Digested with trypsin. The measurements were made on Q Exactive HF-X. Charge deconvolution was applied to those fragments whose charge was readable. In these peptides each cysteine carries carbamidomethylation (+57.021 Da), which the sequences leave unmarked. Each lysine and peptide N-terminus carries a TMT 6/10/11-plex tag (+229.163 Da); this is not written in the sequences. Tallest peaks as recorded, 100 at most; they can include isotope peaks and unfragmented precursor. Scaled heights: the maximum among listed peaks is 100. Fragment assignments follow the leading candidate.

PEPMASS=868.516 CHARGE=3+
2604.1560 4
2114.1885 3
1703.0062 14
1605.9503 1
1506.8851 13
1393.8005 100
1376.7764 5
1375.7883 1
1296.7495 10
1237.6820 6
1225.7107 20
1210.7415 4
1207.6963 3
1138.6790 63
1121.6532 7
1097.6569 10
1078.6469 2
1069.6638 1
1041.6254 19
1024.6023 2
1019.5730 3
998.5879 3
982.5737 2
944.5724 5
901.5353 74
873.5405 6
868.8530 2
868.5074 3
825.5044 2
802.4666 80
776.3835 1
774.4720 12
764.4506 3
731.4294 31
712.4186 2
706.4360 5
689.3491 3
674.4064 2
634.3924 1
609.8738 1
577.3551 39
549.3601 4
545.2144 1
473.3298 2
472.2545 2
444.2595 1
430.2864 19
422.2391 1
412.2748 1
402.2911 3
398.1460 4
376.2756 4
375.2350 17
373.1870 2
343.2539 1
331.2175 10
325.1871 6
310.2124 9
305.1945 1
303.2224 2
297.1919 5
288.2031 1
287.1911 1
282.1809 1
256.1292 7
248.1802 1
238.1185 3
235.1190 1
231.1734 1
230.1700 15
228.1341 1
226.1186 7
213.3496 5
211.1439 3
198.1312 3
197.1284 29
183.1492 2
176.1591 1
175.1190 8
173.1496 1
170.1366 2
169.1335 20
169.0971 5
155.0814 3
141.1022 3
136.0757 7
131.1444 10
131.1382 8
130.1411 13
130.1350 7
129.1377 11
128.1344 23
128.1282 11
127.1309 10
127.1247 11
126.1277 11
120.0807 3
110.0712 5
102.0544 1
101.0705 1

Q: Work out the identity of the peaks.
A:
| m/z | ion |
|---|---|
| 175.1190 | y1 +R |
| 288.2031 | y2 +L |
| 375.2350 | y3 +S |
| 944.5724 | y6 +PKD |
| 1041.6254 | y7 +P |
| 1138.6790 | y8 +P |
| 1225.7107 | y9 +S |
| 1296.7495 | y10 +A |
| 1393.8005 | y11 +P |
| 1506.8851 | y12 +L |
| 1605.9503 | y13 +V |
| 1703.0062 | y14 +P |
| 331.2175 | b1 +T |
| 430.2864 | b2 +V |
| 577.3551 | b3 +F |
| 674.4064 | b4 +P |
| 731.4294 | b5 +G |
| 802.4666 | b6 +A |
| 901.5353 | b7 +V |
| 998.5879 | b8 +P |
| 1097.6569 | b9 +V |
| 1210.7415 | b10 +L |
| 472.2545 | y4-H2O |
| 1024.6023 | y7-NH3 |
| 1121.6532 | y8-NH3 |
| 1207.6963 | y9-H2O |
| 1375.7883 | y11-H2O |
| 1376.7764 | y11-NH3 |
| 412.2748 | b2-H2O |
| 303.2224 | a1 |
| 402.2911 | a2 |
| 549.3601 | a3 |
| 774.4720 | a6 |
| 873.5405 | a7 |
| 1069.6638 | a9 |
| 141.1022 | int. PA-CO |
| 155.0814 | int. PG |
| 169.0971 | int. PA |
| 169.1335 | int. VP-CO |
| 183.1492 | int. LP-CO |
| 197.1284 | int. VP |
| 211.1439 | int. LP |
| 226.1186 | int. PGA |
| 228.1341 | int. GAV |
| 238.1185 | int. PAS-H2O |
| 256.1292 | int. PAS |
| 282.1809 | int. LPA |
| 310.2124 | int. PVL |
| 325.1871 | int. PGAV |
| 373.1870 | int. FPGA |
| 422.2391 | int. PGAVP |
| 764.4506 | int. PPPKD |
| 120.0807 | immonium F |
| 230.1700 | whole tag |
| 126.1277 | reporter ion |
| 127.1247 | reporter ion |
| 127.1309 | reporter ion |
| 128.1282 | reporter ion |
| 128.1344 | reporter ion |
| 129.1377 | reporter ion |
| 130.1350 | reporter ion |
| 130.1411 | reporter ion |
| 131.1382 | reporter ion |
| 131.1444 | reporter ion |
| 170.1366 | int. VP-CO 13C |
| 198.1312 | int. VP 13C |
| 231.1734 | whole tag 13C |

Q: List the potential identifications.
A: TVFPGAVPVLPASPPPKDSLR
Certainty: very strong